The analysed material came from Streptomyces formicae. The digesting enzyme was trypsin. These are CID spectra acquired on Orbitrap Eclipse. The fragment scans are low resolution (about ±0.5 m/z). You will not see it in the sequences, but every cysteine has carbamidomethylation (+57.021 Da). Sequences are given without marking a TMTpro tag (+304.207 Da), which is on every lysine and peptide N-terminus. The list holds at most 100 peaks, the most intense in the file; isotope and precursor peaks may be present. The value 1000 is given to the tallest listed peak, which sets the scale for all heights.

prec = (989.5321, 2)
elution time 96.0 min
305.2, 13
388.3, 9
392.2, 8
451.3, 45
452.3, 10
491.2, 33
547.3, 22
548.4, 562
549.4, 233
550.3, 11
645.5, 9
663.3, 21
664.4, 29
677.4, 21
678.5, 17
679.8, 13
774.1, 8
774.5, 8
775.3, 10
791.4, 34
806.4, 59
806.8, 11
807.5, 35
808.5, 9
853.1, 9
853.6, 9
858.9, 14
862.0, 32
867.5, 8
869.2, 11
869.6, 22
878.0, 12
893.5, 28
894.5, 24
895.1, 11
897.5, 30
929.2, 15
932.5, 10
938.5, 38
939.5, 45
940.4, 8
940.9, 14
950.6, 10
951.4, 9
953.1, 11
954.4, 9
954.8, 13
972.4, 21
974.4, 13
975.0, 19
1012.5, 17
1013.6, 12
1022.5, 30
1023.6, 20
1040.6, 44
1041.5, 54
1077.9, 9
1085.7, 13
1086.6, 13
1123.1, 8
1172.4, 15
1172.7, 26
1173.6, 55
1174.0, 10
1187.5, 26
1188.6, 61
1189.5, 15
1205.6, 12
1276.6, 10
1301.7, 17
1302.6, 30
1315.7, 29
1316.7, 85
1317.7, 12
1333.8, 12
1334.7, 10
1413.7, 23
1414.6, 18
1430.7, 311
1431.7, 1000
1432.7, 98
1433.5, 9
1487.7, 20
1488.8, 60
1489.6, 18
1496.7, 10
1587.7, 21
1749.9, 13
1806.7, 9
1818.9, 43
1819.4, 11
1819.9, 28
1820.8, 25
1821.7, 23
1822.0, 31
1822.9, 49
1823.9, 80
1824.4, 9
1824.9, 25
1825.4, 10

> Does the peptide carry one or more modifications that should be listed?
No, nothing to report.

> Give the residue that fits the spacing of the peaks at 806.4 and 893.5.
Taking the difference yields 87.1, in agreement with serine (S), residue mass 87.0.

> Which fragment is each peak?
y2: 548.4
b9: 1430.7
y2 isotope: 549.4
b4: 806.4
y1: 451.3
b6: 1040.6
y5: 938.5
y4: 791.4
b2: 491.2
b6-H2O: 1022.5
b8: 1315.7
b5: 893.5
y7: 1172.7
b7: 1187.5
b9-NH3: 1413.7
y3: 663.3
b3: 677.4
y9: 1487.7
b6-H2O isotope: 1023.6
b9-NH3 isotope: 1414.6
y1 isotope: 452.3

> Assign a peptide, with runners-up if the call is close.
SVWESFFQDPK, very strong, 99%

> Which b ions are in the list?
b2, b3, b4, b5, b6, b7, b8 and b9.

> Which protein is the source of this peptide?
3-hydroxyacyl-CoA dehydrogenase PaaC (KY5_4117, A0A291QCF9), residues 250 to 260.

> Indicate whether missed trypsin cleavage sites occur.
No site was missed.